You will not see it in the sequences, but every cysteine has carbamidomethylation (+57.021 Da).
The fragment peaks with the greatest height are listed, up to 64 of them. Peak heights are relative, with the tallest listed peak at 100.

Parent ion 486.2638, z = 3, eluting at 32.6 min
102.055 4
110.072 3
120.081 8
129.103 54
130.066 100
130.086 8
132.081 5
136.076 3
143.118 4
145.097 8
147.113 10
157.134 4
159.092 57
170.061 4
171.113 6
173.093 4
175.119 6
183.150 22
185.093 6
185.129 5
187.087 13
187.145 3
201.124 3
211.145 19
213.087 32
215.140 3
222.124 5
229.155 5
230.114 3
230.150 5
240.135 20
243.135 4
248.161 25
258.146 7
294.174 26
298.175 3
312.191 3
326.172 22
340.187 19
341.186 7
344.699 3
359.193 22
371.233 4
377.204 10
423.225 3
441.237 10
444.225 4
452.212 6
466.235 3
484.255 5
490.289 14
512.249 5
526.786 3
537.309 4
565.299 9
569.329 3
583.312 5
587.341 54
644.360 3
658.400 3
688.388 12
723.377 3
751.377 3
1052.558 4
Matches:
* EKPDLWTPLETK, 99%
Molecular formula: C67H105N15O21
Calculated mass: 1455.7609 Da
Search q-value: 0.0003
Stretches of unproven order: E1-K2, P3-L5
Fragment annotation: y1 (147.113), y2 (248.161), y3 (377.204), y4 (490.289), y5 (587.341), y5++ (294.174), y6 (688.388), y6++ (344.699), b2 (258.146), b5 (583.312), y1-H2O (129.103), y1-NH3 (130.086), y3-H2O (359.193), y5-H2O (569.329), b2-H2O (240.135), b4-H2O (452.212), b5-H2O (565.299), b6-H2O (751.377), a1 (102.055), a2 (230.150), int PL-CO (183.150), int PD-CO (185.093), int PL (211.145), int PD (213.087), int LE-CO (215.140), int LE (243.135), int TPL (312.191), int PDL (326.172), int PLE (340.187), int KPD (341.186), int TPLE (441.237), int PDLW (512.249), imm W (159.092)

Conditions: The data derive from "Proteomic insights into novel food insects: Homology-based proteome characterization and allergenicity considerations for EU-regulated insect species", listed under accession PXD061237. Sample details: material: dried whole insect powder. Peptides were produced with trypsin as the protease. Acquisition was done on Q Exactive HF.